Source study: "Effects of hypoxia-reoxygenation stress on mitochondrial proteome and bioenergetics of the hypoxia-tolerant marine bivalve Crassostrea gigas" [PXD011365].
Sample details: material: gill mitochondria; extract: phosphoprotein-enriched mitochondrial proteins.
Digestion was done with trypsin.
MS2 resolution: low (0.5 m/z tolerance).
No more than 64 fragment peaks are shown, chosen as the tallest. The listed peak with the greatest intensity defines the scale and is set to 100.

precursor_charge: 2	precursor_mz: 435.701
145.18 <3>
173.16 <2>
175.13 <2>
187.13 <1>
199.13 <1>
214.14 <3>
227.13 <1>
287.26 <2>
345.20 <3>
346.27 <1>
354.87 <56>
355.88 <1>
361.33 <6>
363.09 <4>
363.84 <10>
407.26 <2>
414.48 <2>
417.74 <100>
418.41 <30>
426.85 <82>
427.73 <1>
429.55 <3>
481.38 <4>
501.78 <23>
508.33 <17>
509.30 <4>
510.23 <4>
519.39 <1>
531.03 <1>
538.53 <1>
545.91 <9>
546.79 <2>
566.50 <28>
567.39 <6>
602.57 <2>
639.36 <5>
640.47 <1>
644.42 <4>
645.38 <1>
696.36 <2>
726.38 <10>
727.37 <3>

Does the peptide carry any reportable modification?
No, none.

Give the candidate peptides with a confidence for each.
GSSMFWR [very strong]

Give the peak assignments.
m/z 426.85: prec-H2O++
m/z 354.87: y5-H2O++
m/z 508.33: y3
m/z 726.38: y5
m/z 363.84: y5++
m/z 361.33: y2
m/z 639.36: y4
m/z 510.23: b5
m/z 509.30: y3 isotope
m/z 363.09: b4
m/z 345.20: b4-H2O
m/z 727.37: y5 isotope
m/z 145.18: b2
m/z 214.14: b3-H2O
m/z 696.36: b6
m/z 175.13: y1
m/z 640.47: y4 isotope

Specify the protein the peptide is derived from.
Mitochondrial carrier-like protein 2 (A0A8W8MVH8), residues 273 to 279 (shared; other genes: 2).

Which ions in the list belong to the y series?
y1, y2, y3, y4 and y5.